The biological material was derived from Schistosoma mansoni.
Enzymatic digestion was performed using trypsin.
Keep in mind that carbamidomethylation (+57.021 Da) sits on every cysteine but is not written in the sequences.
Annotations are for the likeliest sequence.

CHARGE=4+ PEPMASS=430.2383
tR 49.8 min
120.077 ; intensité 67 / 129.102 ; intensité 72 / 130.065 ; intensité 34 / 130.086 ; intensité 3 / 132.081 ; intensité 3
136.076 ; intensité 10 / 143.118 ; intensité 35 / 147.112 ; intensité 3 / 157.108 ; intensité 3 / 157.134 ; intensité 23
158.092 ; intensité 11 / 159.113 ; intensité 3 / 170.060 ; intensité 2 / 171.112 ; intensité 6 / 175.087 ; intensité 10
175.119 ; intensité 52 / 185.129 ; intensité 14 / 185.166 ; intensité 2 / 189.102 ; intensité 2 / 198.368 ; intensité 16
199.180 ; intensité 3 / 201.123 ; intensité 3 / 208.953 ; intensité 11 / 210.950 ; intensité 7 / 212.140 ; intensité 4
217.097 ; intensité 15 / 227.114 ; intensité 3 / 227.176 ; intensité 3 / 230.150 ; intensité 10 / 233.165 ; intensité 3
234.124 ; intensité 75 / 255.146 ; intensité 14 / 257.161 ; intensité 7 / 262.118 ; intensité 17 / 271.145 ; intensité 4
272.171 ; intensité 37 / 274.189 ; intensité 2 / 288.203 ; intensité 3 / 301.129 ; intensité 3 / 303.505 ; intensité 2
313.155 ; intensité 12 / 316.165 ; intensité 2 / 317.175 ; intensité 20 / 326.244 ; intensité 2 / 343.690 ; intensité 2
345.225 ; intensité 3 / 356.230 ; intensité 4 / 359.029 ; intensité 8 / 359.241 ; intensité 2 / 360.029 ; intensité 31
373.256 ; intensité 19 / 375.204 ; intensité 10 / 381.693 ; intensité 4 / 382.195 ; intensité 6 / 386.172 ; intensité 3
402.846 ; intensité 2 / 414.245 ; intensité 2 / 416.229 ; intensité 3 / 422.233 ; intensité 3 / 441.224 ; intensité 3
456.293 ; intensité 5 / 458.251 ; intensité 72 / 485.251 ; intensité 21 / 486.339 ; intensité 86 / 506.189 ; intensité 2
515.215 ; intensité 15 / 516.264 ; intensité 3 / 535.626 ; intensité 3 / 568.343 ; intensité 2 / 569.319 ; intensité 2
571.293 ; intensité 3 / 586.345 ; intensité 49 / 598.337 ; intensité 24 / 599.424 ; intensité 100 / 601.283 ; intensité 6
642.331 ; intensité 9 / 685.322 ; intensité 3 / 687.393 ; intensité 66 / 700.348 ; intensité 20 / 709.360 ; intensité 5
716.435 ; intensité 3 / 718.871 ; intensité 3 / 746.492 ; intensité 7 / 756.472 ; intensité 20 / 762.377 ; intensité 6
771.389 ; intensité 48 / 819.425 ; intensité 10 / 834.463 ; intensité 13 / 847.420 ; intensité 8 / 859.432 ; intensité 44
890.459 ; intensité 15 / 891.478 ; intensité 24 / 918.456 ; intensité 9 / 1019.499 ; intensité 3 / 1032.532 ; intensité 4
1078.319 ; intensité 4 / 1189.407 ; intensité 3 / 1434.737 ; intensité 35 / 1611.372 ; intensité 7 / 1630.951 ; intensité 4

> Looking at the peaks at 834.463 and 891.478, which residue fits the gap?
With a residue mass of 57.021, glycine (G) matches the gap of 57.015.

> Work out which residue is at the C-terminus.
Arginine, i.e. R.

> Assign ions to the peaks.
175.119 is y1+ +R; 272.171 is y2+ +P; 458.251 is y3+ +W; 586.345 is y4+ +K; 687.393 is y5+ +T; 834.463 is y6+ +F; 891.478 is y7+ +G; 1434.737 is y11+; 185.129 is b2+ +IA; 157.108 is y1-H2O+; 158.092 is y1-NH3+; 255.146 is y2-NH3+; 441.224 is y3-NH3+; 569.319 is y4-NH3+; 709.360 is y11-NH3++; 157.134 is a2+; 414.245 is internal AVSR; 416.229 is internal TKW

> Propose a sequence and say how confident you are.
IAVSRNWGFTKWPR
Assignment confidence: near certain
Could also be: n/a